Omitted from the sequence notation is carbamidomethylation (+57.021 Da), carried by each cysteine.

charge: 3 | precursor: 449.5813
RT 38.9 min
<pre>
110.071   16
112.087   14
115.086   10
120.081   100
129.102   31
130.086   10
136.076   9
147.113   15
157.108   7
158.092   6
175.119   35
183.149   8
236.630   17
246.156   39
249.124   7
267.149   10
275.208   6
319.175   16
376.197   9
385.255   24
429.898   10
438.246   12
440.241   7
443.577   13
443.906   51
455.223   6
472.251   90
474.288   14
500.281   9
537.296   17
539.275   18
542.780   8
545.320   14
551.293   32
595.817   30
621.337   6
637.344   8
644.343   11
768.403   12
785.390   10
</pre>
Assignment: RLGFASSRPEAR [secure]
PTMs: none; Monoisotopic mass: 1345.7215 Da; Error: +0.4 ppm; Cleavages seen: 6 of 11; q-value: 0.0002; Protein's organism: Dehalobacter restrictus; Specificity: one end was not made by the enzyme; Residues whose order the peaks leave open: G3-A5, S6-R8, P9-E10
Labelled peaks:
mz,ion
175.12,y_1 +R
246.16,y_2 +A
472.25,y_4 +PE
236.63,y_4++
539.28,y_10++
595.82,y_11++ +L
545.32,b_5
438.25,b_8++ +SSR
551.29,b_10++ +PE
157.11,y_1-H2O
158.09,y_1-NH3
455.22,y_4-NH3
785.39,y_7-NH3
542.78,b_10-NH3++
443.58,p-H2O+++
443.91,p-NH3+++
112.09,imm. R-NH3
120.08,imm. F

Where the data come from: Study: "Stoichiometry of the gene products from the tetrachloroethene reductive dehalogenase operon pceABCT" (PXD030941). Species: Dehalobacter restrictus. The digestion used trypsin. Spectra were recorded on Orbitrap Exploris 480 using HCD fragmentation.